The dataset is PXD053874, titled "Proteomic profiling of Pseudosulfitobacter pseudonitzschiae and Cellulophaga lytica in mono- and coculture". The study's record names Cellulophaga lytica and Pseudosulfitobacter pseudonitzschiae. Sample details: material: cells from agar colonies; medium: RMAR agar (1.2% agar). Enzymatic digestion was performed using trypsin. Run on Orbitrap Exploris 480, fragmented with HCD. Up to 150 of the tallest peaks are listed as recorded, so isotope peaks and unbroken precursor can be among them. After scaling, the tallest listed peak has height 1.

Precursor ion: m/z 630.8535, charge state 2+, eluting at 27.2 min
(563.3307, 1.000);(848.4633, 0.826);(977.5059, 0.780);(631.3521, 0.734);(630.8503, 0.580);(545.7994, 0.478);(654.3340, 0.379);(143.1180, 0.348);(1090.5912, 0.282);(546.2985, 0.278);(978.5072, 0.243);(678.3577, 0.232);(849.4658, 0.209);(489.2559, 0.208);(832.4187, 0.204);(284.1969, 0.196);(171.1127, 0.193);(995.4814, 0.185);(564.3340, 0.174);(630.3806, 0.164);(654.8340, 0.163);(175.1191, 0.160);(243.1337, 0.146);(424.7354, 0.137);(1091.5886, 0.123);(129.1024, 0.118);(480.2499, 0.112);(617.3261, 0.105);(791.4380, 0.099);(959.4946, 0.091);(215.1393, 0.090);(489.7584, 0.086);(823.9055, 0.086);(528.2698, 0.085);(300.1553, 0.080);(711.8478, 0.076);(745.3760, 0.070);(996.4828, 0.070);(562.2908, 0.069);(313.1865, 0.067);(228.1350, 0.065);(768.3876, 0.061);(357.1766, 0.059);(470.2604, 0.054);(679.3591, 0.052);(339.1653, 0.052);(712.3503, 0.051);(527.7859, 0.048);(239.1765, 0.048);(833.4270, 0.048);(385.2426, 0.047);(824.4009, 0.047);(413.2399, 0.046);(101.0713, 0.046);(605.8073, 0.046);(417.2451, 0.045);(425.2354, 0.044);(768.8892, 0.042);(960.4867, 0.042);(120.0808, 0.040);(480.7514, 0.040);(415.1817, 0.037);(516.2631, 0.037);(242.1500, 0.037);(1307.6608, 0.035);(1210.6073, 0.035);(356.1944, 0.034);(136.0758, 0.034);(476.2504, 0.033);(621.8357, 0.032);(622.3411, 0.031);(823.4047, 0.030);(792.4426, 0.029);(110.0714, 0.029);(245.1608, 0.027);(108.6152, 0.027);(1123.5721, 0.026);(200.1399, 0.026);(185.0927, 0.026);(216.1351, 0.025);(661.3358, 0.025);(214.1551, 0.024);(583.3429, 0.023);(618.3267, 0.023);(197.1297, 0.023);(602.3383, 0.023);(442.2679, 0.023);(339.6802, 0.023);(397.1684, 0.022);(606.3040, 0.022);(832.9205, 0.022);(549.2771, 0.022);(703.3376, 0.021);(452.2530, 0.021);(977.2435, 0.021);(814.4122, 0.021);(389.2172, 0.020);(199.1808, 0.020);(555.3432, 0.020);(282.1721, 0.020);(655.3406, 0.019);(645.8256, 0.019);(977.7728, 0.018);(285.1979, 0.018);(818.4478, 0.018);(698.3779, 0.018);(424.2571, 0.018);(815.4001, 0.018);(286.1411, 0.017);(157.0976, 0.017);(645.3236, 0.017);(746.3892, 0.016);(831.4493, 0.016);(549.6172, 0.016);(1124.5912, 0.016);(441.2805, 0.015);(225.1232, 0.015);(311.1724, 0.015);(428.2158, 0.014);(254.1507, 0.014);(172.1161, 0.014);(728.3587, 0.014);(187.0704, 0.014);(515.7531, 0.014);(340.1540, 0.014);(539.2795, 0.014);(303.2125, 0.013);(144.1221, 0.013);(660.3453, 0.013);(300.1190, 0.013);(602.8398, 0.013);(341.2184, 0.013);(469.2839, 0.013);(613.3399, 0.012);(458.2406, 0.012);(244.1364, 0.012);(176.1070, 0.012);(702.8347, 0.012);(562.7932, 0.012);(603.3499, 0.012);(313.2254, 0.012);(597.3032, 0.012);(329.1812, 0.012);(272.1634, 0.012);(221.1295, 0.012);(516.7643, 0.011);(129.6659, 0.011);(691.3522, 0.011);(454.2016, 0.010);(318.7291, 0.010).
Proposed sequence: GIIEGLDPYKR (99%)
Modified residues: none; Formula: C57H93N15O17; Monoisotopic mass: 1259.6874 Da; Mass error: +4.0 ppm; Matched intensity: 69%; Backbone bonds with an ion: 9 of 10
Assignments:
imm. Y: 136.08
a2: 143.12
a2 iso1: 144.12
b2: 171.11
b2 iso1: 172.12
y1: 175.12
EG internal: 187.07
IE-CO internal: 215.14
IE-H2O internal: 225.12
IE internal: 243.13
IE internal iso1: 244.14
b3: 284.20
b3 iso1: 285.20
GLD internal: 286.14
IEG internal: 300.16
y2: 303.21
y5 2+: 339.68
a4: 385.24
PYK internal: 389.22
b4: 413.24
EGLD internal: 415.18
y7 2+: 424.74
y7 2+ iso1: 425.24
a5: 442.27
b5-H2O: 452.25
b5: 470.26
y8-H2O 2+: 480.25
y8-H2O 2+ iso1: 480.75
y8 2+: 489.26
y8 2+ iso1: 489.76
y9 2+: 545.80
y9 2+ iso1: 546.30
y4: 563.33
y4 iso1: 564.33
b6: 583.34
y10 2+: 602.34
y10 2+ iso1: 602.84
prec 2+: 630.85
prec 2+ iso1: 631.35
y5-H2O: 660.35
y5-NH3: 661.34
y5: 678.36
y5 iso1: 679.36
b7: 698.38
y6: 791.44
y6 iso1: 792.44
y7: 848.46
y7 iso1: 849.47
y8-H2O: 959.49
y8: 977.51
y8 iso1: 978.51
y9: 1090.59
y9 iso1: 1091.59
Further peaks fit a co-eluting peptide: GGIQLDPSKYSQAELER [z=3] - b3 228.14, b4 356.19, y3 417.25, y5 617.33, b8 768.39, y7 832.42, y8 995.48, y9 1123.57, y10 1210.61, y11 1307.66